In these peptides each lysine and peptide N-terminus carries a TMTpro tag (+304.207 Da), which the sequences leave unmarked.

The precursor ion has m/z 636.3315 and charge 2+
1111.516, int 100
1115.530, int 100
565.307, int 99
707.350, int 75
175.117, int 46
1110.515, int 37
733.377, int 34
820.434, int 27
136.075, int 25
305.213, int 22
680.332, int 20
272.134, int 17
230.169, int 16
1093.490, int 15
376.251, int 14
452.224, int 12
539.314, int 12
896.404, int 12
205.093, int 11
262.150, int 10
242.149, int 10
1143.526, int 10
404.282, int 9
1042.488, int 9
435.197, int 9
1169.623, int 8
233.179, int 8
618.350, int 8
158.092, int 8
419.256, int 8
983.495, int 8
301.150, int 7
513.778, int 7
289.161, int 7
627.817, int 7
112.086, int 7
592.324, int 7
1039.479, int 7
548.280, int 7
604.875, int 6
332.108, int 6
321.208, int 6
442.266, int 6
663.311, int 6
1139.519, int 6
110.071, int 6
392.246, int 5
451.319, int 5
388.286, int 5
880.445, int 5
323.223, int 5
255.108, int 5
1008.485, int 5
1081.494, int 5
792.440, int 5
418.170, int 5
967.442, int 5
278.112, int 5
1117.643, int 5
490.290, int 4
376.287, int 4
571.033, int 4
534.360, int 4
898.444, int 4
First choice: ASEDIYNR
P(correct): 99%
PTMs: only the fixed ones; Mass error: +0.5 ppm; Explained intensity: 46%; Neutral mass: 1270.648 Da; Order taken from the database: S2-E3
Fragment assignments:
y4: 565.31
b4: 707.35
y1: 175.12
b5: 820.43
Y immonium: 136.08
cleaved tag: 305.21
y5: 680.33
y2-NH3: 272.13
b1: 376.25
y3: 452.22
y7: 896.40
y3-NH3: 435.20
y1-NH3: 158.09
b6: 983.50
y2: 289.16
prec-NH3²⁺: 627.82
R-NH3 immonium: 112.09
b3: 592.32
y4-NH3: 548.28
int. SED: 332.11
y5-NH3: 663.31
a5: 792.44
int. YN: 278.11

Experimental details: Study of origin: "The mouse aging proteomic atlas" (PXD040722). Sample species: Mus musculus. Sample conditions: strain: C57BL/6J; genotype: wild type; mixed in run: ages 6, 15, 24 and 30 months. Proteins were subjected to digestion with trypsin. The experiment used Orbitrap Fusion Lumos as its mass spectrometer.